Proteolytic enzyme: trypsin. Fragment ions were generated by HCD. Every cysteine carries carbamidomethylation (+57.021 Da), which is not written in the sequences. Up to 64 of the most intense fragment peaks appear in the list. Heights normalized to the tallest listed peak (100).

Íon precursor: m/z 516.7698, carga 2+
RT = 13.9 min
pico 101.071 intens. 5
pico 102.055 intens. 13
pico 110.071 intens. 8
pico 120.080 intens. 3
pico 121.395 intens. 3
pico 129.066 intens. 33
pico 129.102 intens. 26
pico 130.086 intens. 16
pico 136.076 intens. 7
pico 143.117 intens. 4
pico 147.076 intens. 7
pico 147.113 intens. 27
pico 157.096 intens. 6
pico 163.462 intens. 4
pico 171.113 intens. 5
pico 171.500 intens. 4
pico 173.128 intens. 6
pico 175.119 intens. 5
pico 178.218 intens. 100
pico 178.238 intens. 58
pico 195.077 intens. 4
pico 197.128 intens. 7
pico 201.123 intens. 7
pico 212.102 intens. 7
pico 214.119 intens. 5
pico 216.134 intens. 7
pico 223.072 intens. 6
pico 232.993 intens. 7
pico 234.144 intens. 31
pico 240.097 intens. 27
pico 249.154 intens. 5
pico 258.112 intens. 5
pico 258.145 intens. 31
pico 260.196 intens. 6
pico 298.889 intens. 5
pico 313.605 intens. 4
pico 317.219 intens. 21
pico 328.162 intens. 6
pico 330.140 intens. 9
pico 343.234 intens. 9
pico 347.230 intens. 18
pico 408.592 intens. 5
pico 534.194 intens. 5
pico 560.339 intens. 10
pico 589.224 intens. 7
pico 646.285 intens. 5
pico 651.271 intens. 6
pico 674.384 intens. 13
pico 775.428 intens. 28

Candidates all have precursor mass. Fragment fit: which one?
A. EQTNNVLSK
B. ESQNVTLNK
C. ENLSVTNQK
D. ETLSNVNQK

EQTNNVLSK, option A.

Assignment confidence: 99%
Fragment annotation: 234.144: y2 | 775.428: y7 | 147.113: y1 | 240.097: b2-H2O | 129.102: y1-H2O | 347.230: y3 | 130.086: y1-NH3 | 102.055: a1 | 674.384: y6 | 560.339: y5 | 330.140: internal-TNN | 216.134: y2-H2O | 328.162: internal-NNV | 258.112: b2 | 101.071: immonium Q